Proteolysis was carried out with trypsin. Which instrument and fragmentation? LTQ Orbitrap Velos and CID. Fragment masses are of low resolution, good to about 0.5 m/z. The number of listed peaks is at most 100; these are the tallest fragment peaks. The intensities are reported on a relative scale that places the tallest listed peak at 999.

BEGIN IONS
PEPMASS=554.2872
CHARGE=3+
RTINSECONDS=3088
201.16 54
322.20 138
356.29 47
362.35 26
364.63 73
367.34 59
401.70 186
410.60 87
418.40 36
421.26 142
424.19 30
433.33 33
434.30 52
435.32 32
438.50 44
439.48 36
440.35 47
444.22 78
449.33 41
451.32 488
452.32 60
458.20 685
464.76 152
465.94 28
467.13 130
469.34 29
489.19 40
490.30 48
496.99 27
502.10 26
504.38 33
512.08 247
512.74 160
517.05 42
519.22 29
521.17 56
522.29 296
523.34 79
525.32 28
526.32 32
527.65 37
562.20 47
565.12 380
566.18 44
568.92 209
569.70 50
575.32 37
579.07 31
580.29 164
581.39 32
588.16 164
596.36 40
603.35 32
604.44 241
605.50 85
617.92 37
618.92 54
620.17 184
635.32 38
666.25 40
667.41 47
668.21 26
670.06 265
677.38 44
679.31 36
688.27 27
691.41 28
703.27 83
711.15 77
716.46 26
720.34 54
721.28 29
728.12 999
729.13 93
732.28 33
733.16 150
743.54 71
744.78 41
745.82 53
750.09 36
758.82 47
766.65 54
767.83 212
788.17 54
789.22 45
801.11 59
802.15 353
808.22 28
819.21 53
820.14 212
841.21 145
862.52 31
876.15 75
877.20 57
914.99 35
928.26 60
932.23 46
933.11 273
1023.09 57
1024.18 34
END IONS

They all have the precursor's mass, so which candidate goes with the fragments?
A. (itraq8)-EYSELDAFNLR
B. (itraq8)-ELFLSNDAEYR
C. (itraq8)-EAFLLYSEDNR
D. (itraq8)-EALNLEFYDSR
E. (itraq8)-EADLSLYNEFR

Answer: E

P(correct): 99%
Annotation: 728.12 y5 | 458.20 b6-H2O^2 | 565.12 y4 | 670.06 b9^2 | 512.08 y8-H2O^2 | 820.14 b5 | 401.70 b5-H2O^2 | 620.17 b3 | 464.76 y7^2 | 733.16 b4 | 841.21 y6 | 421.26 y6^2 | 467.13 b6^2 | 729.13 y5+i | 410.60 b5^2 | 928.26 y7 | 566.18 y4+i